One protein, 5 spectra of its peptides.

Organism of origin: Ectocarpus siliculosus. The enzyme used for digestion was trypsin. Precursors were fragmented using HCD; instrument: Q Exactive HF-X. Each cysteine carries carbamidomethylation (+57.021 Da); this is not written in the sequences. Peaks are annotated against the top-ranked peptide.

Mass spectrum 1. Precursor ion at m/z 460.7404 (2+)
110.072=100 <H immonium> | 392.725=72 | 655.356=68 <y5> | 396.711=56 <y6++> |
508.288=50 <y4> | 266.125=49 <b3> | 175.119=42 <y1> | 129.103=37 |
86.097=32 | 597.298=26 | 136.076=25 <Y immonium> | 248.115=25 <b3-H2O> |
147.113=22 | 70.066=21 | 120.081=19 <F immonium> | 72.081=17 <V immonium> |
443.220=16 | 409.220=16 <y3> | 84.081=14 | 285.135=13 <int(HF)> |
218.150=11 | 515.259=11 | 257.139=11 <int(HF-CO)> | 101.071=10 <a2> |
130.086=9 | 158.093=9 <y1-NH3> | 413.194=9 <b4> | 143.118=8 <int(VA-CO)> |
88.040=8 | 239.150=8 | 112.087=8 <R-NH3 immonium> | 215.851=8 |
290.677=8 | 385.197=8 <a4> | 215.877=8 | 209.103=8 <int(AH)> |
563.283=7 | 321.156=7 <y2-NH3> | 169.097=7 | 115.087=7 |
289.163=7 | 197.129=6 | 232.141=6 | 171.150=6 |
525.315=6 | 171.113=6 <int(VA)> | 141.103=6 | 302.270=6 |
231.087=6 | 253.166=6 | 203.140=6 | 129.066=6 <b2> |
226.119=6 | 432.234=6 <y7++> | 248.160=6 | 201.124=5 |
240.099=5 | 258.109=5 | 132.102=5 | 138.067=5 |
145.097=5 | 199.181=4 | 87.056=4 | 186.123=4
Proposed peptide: GAHFVAYR
Match confidence: firm, 99%

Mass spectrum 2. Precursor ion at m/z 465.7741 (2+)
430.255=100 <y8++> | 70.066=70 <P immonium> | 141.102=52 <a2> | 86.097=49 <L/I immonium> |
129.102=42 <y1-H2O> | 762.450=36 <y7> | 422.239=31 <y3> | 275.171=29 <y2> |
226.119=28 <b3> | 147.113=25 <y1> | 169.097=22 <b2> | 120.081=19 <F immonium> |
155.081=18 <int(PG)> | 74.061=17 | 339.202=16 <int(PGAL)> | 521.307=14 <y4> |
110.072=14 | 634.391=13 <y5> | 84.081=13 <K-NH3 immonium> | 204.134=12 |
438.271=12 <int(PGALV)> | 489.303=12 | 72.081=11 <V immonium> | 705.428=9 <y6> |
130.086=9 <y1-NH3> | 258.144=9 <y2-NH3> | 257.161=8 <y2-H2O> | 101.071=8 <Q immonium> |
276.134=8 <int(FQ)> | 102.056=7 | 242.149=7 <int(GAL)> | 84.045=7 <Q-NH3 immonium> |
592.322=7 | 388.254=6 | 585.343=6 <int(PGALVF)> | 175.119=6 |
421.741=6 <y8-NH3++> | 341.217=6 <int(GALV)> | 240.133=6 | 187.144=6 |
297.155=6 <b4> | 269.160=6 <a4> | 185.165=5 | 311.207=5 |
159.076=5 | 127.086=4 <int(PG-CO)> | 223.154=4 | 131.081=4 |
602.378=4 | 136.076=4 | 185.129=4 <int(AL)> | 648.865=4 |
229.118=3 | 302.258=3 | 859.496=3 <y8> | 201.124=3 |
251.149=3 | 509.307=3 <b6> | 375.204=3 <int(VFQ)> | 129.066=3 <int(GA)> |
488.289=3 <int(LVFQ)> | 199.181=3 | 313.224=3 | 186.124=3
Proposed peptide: APGALVFQK
Match confidence: firm, 99%

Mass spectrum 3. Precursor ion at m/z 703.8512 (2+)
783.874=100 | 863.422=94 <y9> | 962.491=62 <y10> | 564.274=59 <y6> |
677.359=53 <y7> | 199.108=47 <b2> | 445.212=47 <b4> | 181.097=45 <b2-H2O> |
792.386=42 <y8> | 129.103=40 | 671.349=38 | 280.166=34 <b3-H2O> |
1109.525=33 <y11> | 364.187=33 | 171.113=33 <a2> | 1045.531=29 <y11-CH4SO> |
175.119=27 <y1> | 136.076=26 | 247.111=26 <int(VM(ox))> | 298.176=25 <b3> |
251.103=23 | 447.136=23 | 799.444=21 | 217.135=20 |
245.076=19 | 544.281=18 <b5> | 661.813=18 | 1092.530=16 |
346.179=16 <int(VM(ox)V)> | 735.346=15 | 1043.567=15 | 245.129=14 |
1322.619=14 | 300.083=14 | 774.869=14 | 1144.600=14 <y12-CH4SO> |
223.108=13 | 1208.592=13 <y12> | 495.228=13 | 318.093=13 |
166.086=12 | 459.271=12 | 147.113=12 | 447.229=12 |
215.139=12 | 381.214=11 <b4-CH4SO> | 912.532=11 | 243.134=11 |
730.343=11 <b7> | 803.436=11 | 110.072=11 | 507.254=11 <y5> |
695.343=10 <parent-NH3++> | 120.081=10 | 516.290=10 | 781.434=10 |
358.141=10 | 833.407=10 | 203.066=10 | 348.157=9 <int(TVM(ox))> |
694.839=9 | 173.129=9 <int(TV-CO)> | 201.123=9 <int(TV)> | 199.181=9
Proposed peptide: PTVM(ox)VADIGGTSSR
Match confidence: firm, 99%
Likely co-fragmented peptide: DSDEVPFTESSDVKESGQR (3+), giving 203.07: b2 | 318.09: b3 | 447.14: b4 | 447.23: y4 | 803.44: y7 | 1092.53: y10 | 1322.62: y12

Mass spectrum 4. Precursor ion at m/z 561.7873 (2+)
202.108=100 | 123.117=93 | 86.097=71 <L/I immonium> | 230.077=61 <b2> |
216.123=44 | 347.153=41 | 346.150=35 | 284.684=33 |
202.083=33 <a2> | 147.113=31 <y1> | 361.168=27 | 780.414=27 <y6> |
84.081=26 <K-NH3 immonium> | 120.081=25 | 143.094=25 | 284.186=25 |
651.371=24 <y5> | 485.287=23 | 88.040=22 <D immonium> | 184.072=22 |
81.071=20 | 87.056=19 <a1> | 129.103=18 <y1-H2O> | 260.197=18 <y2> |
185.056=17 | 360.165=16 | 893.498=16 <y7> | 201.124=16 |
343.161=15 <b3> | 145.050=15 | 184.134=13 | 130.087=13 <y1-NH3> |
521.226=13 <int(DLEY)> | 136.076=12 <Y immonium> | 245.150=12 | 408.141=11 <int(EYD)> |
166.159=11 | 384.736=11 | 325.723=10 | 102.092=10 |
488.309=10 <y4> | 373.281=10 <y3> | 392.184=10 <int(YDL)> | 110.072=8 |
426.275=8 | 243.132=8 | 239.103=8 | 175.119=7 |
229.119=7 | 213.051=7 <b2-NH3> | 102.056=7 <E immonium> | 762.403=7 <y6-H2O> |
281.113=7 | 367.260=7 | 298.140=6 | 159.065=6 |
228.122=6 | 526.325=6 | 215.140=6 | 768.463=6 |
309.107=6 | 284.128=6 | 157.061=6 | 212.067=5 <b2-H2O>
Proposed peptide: NDLEYDLIK
Match confidence: firm, 99%

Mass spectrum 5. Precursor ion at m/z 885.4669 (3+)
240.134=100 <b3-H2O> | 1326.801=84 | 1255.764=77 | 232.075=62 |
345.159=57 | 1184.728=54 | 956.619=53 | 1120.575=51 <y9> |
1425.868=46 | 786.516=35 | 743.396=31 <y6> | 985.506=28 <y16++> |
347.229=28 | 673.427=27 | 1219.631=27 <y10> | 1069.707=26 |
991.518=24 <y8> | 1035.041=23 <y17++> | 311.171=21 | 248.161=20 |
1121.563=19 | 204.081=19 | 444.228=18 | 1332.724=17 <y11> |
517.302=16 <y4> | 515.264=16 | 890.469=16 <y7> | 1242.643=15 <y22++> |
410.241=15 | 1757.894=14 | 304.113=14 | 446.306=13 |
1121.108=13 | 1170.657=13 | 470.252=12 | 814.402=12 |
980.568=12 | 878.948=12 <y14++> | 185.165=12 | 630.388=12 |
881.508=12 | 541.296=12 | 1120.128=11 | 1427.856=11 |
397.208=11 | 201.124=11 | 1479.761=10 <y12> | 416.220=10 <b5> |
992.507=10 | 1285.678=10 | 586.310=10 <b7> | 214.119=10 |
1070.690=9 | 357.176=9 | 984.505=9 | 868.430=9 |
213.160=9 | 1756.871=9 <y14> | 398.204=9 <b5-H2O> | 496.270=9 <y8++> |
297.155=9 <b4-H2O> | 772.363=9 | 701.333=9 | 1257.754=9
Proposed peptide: VASGTGLVNVYNFLVETFPERVDK
Match confidence: firm, 99%

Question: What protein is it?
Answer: Glucokinase (Esi_0000_0270, D8LB65).

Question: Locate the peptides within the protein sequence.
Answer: PTVMVADIGGTSSR (2-15), APGALVFQK (33-41), NDLEYDLIK (182-190), VASGTGLVNVYNFLVETFPERVDK (206-229), GAHFVAYR (337-344).

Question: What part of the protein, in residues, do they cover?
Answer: covered=64; length=498 residues; coverage=13%